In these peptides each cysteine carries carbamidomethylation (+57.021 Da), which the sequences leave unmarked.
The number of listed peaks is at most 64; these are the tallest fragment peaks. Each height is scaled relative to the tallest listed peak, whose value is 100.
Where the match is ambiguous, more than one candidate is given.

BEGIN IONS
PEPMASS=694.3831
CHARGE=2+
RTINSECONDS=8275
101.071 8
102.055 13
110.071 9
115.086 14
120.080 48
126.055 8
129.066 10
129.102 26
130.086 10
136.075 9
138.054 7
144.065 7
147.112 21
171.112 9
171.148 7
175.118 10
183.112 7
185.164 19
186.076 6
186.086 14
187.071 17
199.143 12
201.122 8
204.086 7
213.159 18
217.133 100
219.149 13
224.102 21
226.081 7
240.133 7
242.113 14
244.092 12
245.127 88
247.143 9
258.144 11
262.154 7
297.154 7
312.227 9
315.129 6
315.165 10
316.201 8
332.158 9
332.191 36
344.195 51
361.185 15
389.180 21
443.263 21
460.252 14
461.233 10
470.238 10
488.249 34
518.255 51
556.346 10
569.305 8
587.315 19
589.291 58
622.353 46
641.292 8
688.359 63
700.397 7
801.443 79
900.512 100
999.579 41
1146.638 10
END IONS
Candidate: GSPFVVIVAGEGQK
Match probability: 0.99
Modifications: none
Molecular formula: C63H102N16O19
Theoretical neutral mass: 1386.7507 Da
Measured neutral mass: 1386.752 Da
Matched peaks:
- imm(Q), 101.071
- imm(E), 102.055
- imm(F), 120.080
- int(AG), 129.066
- y1-H2O, 129.102
- y1-NH3, 130.086
- y1, 147.112
- int(VA), 171.112
- int(VV-CO), 171.148
- int(VI-CO), 185.164
- int(GQ), 186.086
- int(GE), 187.071
- int(VV), 199.143
- int(VI), 213.159
- int(PF-CO), 217.133
- int(FV-CO), 219.149
- b3-H2O, 224.102
- int(GEG-H2O), 226.081
- b3, 242.113
- int(GEG), 244.092
- int(PF), 245.127
- int(FV), 247.143
- y2-NH3, 258.144
- int(VVI), 312.227
- int(EGQ), 315.129
- y3-NH3, 315.165
- int(SPF), 332.158
- y3, 332.191
- int(PFV), 344.195
- a4, 361.185
- b4, 389.180
- int(PFVV), 443.263
- a5, 460.252
- y4, 461.233
- b5-H2O, 470.238
- b5, 488.249
- y5, 518.255
- int(PFVVI), 556.346
- b6-H2O, 569.305
- b6, 587.315
- y6, 589.291
- y12²⁺, 622.353
- y7, 688.359
- b7, 700.397
- y8, 801.443
- y9, 900.512
- y10, 999.579
- y11, 1146.638

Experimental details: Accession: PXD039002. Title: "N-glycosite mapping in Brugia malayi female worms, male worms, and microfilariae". The sample comes from Brugia malayi. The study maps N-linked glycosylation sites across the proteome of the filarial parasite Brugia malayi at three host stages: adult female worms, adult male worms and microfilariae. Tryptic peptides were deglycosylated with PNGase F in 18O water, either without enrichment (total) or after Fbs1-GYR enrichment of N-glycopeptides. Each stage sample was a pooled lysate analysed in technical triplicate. Conditions of this sample: material: whole worms; time: adult male; treatment: PNGase F deglycosylation in 18O water; extract: total tryptic peptides (no enrichment). Enzymatic digestion was performed using trypsin. Tandem mass spectra were obtained on Q Exactive.